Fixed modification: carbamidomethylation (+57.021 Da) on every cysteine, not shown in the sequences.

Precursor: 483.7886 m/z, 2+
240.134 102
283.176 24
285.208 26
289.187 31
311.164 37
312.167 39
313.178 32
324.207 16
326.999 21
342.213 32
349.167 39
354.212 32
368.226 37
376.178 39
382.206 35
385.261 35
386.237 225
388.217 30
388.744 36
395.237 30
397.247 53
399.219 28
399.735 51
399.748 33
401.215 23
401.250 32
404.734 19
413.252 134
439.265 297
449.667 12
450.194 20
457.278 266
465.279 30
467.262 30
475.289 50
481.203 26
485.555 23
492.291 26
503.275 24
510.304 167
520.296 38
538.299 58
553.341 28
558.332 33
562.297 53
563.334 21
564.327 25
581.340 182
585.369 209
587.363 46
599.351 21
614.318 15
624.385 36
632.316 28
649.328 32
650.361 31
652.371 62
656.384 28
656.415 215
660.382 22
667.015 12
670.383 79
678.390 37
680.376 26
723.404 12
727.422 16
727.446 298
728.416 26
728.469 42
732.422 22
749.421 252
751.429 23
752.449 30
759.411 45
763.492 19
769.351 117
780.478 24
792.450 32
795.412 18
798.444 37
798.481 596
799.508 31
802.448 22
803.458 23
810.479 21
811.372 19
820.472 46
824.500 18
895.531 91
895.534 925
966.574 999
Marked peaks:
b3: 240.134
y3: 289.187
internal AAAK: 342.213
a5: 354.212
y4-H2O: 368.226
b5: 382.206
y4: 386.237
y9²⁺: 399.748
internal PAAAK: 439.265
y5: 457.278
b6-H2O: 492.291
b6: 510.304
b7-H2O: 563.334
b7: 581.340
y6: 585.369
y7: 656.415
b8-H2O: 660.382
b8: 678.390
y8: 727.446
b9: 749.421
y9: 798.481
b10-H2O: 802.448
b10: 820.472
y10: 895.534
prec: 966.574
Proposed peptides:
#1 APAAAKAPAAK (high, 99%)
PTMs: none
Molecular formula: C43H75N13O12
Calculated monoisotopic mass: 965.5658 Da
Bonds covered: 10 of 10
Species: Caulobacter vibrioides
Precursor neutral mass: 965.563 Da

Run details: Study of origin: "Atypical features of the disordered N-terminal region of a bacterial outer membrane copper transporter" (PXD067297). The sample was sourced from Caulobacter vibrioides NA1000. Sample conditions: strain: NA1000; medium: PYE. The protein sample was treated with trypsin for digestion. The mass spectrometer was timsTOF Pro.